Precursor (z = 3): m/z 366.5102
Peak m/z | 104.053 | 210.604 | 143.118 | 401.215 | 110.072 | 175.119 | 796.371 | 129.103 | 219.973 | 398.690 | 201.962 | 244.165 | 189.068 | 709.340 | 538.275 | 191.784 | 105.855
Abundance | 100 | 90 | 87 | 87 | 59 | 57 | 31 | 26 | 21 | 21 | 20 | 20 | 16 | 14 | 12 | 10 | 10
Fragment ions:
mz,ion
104.053,imm. M
110.072,imm. H
175.119,y(1)+
189.068,b(2)+
398.690,y(7)++
401.215,y(3)+
538.275,y(4)+
709.340,y(6)+
796.371,y(7)+
Best hit: MGLSGNHPER, confident
Theoretical neutral mass: 1096.5084 Da
Precursor error: +0.4 ppm
Share of listed intensity explained: 58%
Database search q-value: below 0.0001
Order not shown by the fragments: M1-G2, G5-N6, P8-E9

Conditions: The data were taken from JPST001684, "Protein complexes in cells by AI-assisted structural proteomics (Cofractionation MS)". The sample under study is from Bacillus subtilis subsp. subtilis str. 168. The peptides result from digestion with trypsin. Spectra were acquired on Q Exactive.